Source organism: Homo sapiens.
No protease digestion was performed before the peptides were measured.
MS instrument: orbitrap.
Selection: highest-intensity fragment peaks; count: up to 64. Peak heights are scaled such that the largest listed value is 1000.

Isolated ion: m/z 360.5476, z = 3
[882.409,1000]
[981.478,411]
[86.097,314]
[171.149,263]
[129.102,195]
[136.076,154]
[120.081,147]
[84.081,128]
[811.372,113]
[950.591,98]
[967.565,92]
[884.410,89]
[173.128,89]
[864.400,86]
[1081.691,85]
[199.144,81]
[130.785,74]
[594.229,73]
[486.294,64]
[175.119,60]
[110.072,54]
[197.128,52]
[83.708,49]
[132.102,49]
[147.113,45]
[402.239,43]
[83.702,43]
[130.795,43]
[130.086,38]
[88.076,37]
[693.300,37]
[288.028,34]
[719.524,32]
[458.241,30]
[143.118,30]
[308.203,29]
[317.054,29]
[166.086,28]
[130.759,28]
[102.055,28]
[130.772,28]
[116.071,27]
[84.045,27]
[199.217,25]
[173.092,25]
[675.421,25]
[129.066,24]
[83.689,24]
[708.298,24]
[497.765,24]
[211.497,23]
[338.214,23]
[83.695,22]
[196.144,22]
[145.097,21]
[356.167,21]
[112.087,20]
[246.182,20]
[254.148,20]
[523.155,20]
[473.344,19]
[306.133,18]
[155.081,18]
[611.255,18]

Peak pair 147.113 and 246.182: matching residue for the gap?
Measured gap 99.069 versus residue mass 99.068: a match to valine (V).

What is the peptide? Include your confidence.
QIYAMKVVK [99%]

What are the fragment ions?
imm. Q-NH3 = 84.05 | imm. K-NH3 = 84.08 | imm. L/I = 86.10 | y(1)-H2O = 129.10 | y(1)-NH3 = 130.09 | imm. Y = 136.08 | y(1) = 147.11 | y(3)(2+) = 173.13 | y(2) = 246.18 | y(6)(2+) = 338.21 | b(4)-H2O = 458.24 | y(4) = 473.34 | y(6) = 675.42

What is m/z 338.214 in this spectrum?
What appears at m/z 338.214 is y(6)(2+), namely the last 6 residues (AMKVVK), charge 2+.

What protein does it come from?
Protein kinase C zeta type (PRKCZ, Q05513), residues 276 to 284.

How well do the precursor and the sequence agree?
The calculated m/z is 360.5476, so the error is +0.1 ppm.

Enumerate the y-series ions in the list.
y1, y2, y3, y4 and y6.